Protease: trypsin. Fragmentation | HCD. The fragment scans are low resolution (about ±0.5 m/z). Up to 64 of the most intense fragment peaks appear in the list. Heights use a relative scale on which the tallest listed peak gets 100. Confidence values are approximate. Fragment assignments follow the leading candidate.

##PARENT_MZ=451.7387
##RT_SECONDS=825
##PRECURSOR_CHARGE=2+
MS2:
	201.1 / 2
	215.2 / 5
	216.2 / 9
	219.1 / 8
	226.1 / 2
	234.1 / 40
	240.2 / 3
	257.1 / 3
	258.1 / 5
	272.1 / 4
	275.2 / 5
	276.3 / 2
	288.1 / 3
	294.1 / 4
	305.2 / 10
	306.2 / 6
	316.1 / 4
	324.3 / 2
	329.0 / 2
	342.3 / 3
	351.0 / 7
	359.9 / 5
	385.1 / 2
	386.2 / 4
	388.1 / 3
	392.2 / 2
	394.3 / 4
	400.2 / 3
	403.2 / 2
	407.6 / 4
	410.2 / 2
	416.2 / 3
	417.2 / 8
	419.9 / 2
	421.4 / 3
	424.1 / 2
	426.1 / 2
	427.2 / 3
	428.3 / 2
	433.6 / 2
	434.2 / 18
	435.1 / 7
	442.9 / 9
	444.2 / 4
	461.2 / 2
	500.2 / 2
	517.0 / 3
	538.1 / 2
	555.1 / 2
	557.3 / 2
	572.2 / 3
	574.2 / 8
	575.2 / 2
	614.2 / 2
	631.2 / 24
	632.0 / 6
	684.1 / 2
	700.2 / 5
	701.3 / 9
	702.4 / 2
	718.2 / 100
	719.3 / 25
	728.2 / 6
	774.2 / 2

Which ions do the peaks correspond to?
718.2 = y7, 719.3 = y7 iso1, 631.2 = y6, 701.3 = y7-NH3, 442.9 = precursor-H2O++, 574.2 = y5, 632.0 = y6 iso1, 258.1 = y2-NH3, 700.2 = y7-H2O, 275.2 = y2, 272.1 = b3, 257.1 = y2-H2O, 575.2 = y5 iso1, 614.2 = y6-NH3, 702.4 = y7-NH3 iso1

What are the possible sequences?
ALSGGNQQK
Match confidence: 99%

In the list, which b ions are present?
b3.

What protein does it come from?
Guanosine import ATP-binding protein NupO (nupO, O05253), residues 401 to 409.

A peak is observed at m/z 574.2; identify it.
For m/z 574.2, the assignment is y5: the last 5 residues (GNQQK), charge 1+.

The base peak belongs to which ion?
It is y7 at m/z 718.2: the last 7 residues (SGGNQQK), charge 1+.